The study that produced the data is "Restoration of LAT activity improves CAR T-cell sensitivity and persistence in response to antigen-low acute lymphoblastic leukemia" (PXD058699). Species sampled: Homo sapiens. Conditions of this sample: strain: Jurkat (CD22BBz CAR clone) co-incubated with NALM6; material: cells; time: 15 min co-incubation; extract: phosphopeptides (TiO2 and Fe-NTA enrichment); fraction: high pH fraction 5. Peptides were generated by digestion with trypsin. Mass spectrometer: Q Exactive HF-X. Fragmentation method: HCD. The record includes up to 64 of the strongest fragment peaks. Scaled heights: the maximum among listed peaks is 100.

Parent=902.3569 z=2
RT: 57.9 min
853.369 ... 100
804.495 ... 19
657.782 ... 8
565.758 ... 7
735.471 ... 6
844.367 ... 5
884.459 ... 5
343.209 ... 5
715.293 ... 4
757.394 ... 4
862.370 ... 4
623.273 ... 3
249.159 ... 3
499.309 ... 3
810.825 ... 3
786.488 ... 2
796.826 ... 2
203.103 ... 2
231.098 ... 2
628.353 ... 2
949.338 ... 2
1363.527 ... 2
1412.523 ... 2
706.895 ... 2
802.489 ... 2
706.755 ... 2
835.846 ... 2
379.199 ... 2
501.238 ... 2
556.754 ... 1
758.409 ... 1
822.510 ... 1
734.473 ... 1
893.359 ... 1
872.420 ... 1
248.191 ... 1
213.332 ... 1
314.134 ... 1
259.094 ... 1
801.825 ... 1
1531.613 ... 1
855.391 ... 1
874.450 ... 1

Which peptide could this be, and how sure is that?
1. LYDS(ph)DEEDEERPAR	99%

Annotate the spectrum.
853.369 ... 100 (parent-H3PO4^2)
804.495 ... 19 (none)
657.782 ... 8 (y11-H3PO4^2)
565.758 ... 7 (y9^2)
735.471 ... 6 (none)
844.367 ... 5 (none)
884.459 ... 5 (none)
343.209 ... 5 (y3)
715.293 ... 4 (y12-H3PO4^2)
757.394 ... 4 (y6)
862.370 ... 4 (none)
623.273 ... 3 (y10^2)
249.159 ... 3 (a2)
499.309 ... 3 (y4)
810.825 ... 3 (none)
786.488 ... 2 (none)
796.826 ... 2 (y13-H3PO4^2)
203.103 ... 2 (none)
231.098 ... 2 (int. EE-CO)
628.353 ... 2 (y5)
949.338 ... 2 (b8-H3PO4)
1363.527 ... 2 (b11-H3PO4)
1412.523 ... 2 (y11)
706.895 ... 2 (none)
802.489 ... 2 (none)
706.755 ... 2 (none)
835.846 ... 2 (none)
379.199 ... 2 (none)
501.238 ... 2 (y8^2)
556.754 ... 1 (y9-H2O^2)
758.409 ... 1 (none)
822.510 ... 1 (none)
734.473 ... 1 (none)
893.359 ... 1 (parent-H2O^2)
872.420 ... 1 (y7)
248.191 ... 1 (none)
213.332 ... 1 (none)
314.134 ... 1 (none)
259.094 ... 1 (int. EE)
801.825 ... 1 (none)
1531.613 ... 1 (b13-H3PO4)
855.391 ... 1 (y7-NH3)
874.450 ... 1 (none)

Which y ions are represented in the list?
y3, y4, y5, y6, y7, y8, y9, y10 and y11.